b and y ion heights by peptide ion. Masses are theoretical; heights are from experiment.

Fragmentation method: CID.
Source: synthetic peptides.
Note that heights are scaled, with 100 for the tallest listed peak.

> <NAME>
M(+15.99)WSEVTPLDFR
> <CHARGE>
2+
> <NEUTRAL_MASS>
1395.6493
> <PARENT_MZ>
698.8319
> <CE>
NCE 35
mass/charge | Rel. Int. | annotation
322.187 | 24 | y2
324.179 | 1 | y5^2
334.122 | 33 | b2
374.703 | 1 | y6^2
421.154 | 12 | b3
424.237 | 1 | y7^2
437.214 | 6 | y3
488.759 | 1 | y8^2
532.275 | 13 | y9^2
550.197 | 16 | b4
550.298 | 16 | y4
625.314 | 2 | y10^2
647.351 | 100 | y5
649.265 | 43 | b5
748.399 | 100 | y6
750.313 | 36 | b6
847.365 | 42 | b7
847.467 | 42 | y7
960.450 | 5 | b8
976.510 | 37 | y8
1063.542 | 73 | y9
1075.476 | 20 | b9
1222.545 | 3 | b10
1249.621 | 3 | y10

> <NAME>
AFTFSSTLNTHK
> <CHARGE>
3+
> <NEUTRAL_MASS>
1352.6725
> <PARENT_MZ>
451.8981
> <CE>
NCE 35
mass/charge | Rel. Int. | annotation
142.589 | 1 | y2^2
147.113 | 3 | y1
193.113 | 1 | y3^2
219.113 | 100 | b2
250.135 | 6 | y4^2
284.172 | 2 | y2
306.677 | 13 | y5^2
320.160 | 20 | b3
357.201 | 7 | y6^2
385.219 | 10 | y3
400.717 | 12 | y7^2
444.233 | 35 | y8^2
467.229 | 1 | b4
499.262 | 56 | y4
517.767 | 63 | y9^2
554.261 | 1 | b5
604.291 | 4 | b11^2
612.346 | 13 | y5
641.825 | 42 | y11^2
713.394 | 3 | y6
742.341 | 1 | b7
800.426 | 2 | y7
887.458 | 5 | y8
969.468 | 1 | b9
1034.526 | 3 | y9
1070.515 | 1 | b10

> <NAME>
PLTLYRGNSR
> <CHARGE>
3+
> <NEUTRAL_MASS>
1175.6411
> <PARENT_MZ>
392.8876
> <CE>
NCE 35
mass/charge | Rel. Int. | annotation
131.579 | 1 | y2^2
175.119 | 1 | y1
211.144 | 9 | b2
217.111 | 1 | y4^2
262.151 | 1 | y2
312.192 | 2 | b3
376.694 | 6 | y6^2
401.235 | 1 | b7^2
425.276 | 1 | b4
433.215 | 10 | y4
433.236 | 10 | y7^2
458.256 | 1 | b8^2
483.759 | 100 | y8^2
501.772 | 1 | b9^2
540.301 | 52 | y9^2
588.339 | 1 | b5
589.316 | 1 | y5
744.440 | 1 | b6
752.380 | 1 | y6

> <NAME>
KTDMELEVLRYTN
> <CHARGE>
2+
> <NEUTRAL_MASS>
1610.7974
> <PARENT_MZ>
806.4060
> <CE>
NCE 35
mass/charge | Rel. Int. | annotation
230.150 | 1 | b2
234.108 | 1 | y2
345.177 | 15 | b3
383.216 | 1 | y6^2
397.172 | 4 | y3
424.197 | 1 | b7^2
476.217 | 5 | b4
504.280 | 4 | y8^2
530.273 | 2 | b9^2
553.273 | 40 | y4
605.260 | 17 | b5
608.324 | 32 | b10^2
634.321 | 6 | y10^2
666.357 | 45 | y5
689.855 | 42 | b11^2
718.344 | 35 | b6
740.379 | 100 | b12^2
742.359 | 7 | y12^2
765.425 | 52 | y6
847.387 | 23 | b7
894.468 | 48 | y7
946.455 | 25 | b8
1007.552 | 51 | y8
1059.539 | 29 | b9
1136.595 | 27 | y9
1215.640 | 18 | b10
1267.635 | 34 | y10
1378.703 | 3 | b11
1382.662 | 23 | y11
1479.751 | 1 | b12
1483.710 | 37 | y12

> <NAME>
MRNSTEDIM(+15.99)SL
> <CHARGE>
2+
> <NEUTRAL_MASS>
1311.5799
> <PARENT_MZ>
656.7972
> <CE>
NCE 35
mass/charge | Rel. Int. | annotation
219.134 | 21 | y2
288.149 | 6 | b2
360.161 | 1 | b6^2
366.169 | 39 | y3
402.192 | 3 | b3
474.216 | 7 | b8^2
479.253 | 16 | y4
489.224 | 11 | b4
547.734 | 62 | b9^2
590.271 | 19 | b5
591.250 | 78 | b10^2
591.277 | 78 | y10^2
594.280 | 19 | y5
719.314 | 35 | b6
723.323 | 6 | y6
824.371 | 5 | y7
834.341 | 34 | b7
911.403 | 3 | y8
947.425 | 100 | b8
1025.446 | 6 | y9
1094.460 | 75 | b9
1181.493 | 2 | b10
1181.547 | 2 | y10

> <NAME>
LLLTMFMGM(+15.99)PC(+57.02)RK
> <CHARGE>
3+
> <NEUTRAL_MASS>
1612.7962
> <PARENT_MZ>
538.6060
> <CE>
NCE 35
mass/charge | Rel. Int. | annotation
152.111 | 1 | y2^2
227.175 | 11 | b2
232.126 | 1 | y3^2
303.214 | 1 | y2
340.259 | 2 | b3
354.170 | 1 | y5^2
441.307 | 2 | b4
448.201 | 3 | y7^2
560.297 | 1 | y4
572.348 | 1 | b5
637.779 | 23 | y10^2
694.321 | 100 | y11^2
707.333 | 1 | y5
719.416 | 1 | b6
734.353 | 4 | b12^2
750.863 | 6 | y12^2
764.354 | 1 | y6
850.457 | 3 | b7
895.395 | 1 | y7
907.478 | 1 | b8
1042.463 | 1 | y8
1054.513 | 1 | b9
1151.566 | 1 | b10